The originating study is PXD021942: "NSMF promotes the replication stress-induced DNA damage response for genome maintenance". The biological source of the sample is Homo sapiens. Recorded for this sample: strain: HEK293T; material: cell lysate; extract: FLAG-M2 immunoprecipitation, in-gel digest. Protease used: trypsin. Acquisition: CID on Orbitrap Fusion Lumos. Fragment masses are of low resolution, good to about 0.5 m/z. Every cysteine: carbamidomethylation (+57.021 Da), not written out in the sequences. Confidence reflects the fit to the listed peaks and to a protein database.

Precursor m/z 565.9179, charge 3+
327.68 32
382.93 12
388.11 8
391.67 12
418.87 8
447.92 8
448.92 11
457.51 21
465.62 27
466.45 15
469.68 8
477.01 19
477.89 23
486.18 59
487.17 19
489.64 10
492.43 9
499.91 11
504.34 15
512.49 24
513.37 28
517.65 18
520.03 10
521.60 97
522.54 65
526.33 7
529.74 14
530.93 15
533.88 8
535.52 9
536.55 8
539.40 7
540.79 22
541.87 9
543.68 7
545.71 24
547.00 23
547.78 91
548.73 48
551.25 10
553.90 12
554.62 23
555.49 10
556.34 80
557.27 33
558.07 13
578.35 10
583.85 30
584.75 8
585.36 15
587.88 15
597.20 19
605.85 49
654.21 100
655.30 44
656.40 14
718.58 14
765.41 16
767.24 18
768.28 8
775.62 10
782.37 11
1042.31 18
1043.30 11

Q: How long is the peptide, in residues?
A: 16 residues long.

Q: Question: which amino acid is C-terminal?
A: Lysine (K)

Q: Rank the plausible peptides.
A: SGHDGSPEM(+15.99)QPAPQNK
ID confidence: confident, 99%

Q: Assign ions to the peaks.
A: 327.68 y(6)^2, 391.67 y(7)^2, 457.51 b(9)^2, 465.62 y(8)^2, 486.18 y(4), 487.17 y(4)+i, 521.60 b(10)^2, 529.74 y(9)^2, 557.27 y(5), 558.07 y(5)+i, 578.35 y(10)^2, 605.85 b(12)^2, 654.21 y(6) or b(13)^2, 767.24 b(8), 768.28 b(8)+i, 782.37 y(7), 1042.31 b(10), 1043.30 b(10)+i